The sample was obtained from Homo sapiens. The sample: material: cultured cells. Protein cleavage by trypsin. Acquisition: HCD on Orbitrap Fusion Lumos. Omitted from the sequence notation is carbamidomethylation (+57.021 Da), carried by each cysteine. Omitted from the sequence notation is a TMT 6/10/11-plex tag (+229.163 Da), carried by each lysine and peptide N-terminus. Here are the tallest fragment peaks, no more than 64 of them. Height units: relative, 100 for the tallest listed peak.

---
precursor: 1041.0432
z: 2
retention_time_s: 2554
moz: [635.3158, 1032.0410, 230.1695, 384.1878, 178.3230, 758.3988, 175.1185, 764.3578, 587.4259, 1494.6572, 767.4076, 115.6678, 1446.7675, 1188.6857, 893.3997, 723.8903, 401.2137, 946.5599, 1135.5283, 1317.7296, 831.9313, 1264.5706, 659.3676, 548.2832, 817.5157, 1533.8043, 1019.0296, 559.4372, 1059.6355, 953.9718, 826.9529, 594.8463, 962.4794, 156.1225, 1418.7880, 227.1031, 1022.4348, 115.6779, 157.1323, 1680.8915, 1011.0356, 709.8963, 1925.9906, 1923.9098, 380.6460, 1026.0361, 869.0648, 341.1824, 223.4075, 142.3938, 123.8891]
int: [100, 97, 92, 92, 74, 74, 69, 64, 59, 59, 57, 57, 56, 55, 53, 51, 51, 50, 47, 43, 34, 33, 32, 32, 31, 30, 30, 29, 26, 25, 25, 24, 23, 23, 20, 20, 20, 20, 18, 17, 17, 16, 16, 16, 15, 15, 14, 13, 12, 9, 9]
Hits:
* KTEELEEESFPER: 99%
Mods: only the fixed ones
Calculated monoisotopic mass: 2080.0730 Da
Precursor mass error: -0.6 ppm
Cleavages seen: 10 of 12
Protein match: Thyroid hormone receptor-associated protein 3 (THRAP3, Q9Y2W1)
Location: 486-498
Peaks accounted for:
175.1185	y1
227.1031	int(PE)
230.1695	cleaved tag
384.1878	y3-NH3
401.2137	y3
548.2832	y4
559.4372	a1
587.4259	b1
594.8463	b6++
635.3158	y5
659.3676	b7++
723.8903	b8++
758.3988	b9-H2O++
764.3578	y6
767.4076	b9++
817.5157	b3
831.9313	b10-H2O++
893.3997	y7
946.5599	b4
1022.4348	y8
1032.0410	precursor-H2O++
1059.6355	b5
1135.5283	y9
1188.6857	b6
1264.5706	y10
1317.7296	b7
1446.7675	b8
1494.6572	y12
1533.8043	b9
1680.8915	b10